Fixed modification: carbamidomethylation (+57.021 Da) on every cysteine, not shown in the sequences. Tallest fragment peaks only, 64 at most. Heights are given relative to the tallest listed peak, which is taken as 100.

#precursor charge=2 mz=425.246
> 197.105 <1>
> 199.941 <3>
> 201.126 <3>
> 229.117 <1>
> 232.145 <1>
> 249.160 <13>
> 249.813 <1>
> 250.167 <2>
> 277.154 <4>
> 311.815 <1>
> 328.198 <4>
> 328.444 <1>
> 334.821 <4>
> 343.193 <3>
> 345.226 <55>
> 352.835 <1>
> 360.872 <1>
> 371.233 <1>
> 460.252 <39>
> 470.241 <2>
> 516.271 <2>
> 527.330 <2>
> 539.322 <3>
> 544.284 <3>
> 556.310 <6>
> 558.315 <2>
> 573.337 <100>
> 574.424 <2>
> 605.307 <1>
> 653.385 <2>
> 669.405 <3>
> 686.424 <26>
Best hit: YLLDIGR, very strong
Formula: C39H64N10O11
Share of listed intensity explained: 87%
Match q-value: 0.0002
Observed mass: 848.477 Da
Identified fragments:
internal LD-28: 201.126
internal LD: 229.117
y2: 232.145
a2: 249.160
b2: 277.154
y3-17: 328.198
y3: 345.226
y4: 460.252
y5-17: 556.310
y5: 573.337
y6-17: 669.405
y6: 686.424

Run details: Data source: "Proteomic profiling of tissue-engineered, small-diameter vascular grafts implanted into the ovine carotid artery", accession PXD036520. Biological source: Ovis aries. Peptides were produced with trypsin as the protease. Data acquired on timsTOF Pro.